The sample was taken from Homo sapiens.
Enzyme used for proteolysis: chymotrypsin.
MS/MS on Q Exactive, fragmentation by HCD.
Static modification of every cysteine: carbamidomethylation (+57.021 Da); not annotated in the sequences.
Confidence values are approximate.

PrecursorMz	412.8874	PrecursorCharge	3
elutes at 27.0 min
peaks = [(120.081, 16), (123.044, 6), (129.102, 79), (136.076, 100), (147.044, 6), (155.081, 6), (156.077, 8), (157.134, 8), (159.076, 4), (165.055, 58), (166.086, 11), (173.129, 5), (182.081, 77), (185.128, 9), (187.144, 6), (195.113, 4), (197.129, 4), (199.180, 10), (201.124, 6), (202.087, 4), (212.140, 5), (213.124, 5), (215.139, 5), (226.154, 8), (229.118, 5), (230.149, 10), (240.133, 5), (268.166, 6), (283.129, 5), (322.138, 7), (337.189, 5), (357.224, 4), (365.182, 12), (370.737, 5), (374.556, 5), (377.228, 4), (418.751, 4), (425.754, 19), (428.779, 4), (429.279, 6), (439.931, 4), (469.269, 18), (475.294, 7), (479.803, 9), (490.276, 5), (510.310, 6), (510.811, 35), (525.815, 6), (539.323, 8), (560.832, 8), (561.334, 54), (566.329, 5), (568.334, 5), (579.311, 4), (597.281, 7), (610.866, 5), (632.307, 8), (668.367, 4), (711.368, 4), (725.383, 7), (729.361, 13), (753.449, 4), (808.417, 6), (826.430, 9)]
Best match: KTPKEAIEGTY
Estimated probability: 90%
Modified residues: none
Molecular formula: C55H89N13O19
Calculated mass: 1235.6398 Da
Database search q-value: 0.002
Fragment annotation: 136.076 imm. Y, 182.081 y1, 230.149 b2, 539.323 int. PKEAI, 322.138 y3-H2O, 283.129 y2, 212.140 b2-H2O, 566.329 b5-H2O, 213.124 b2-NH3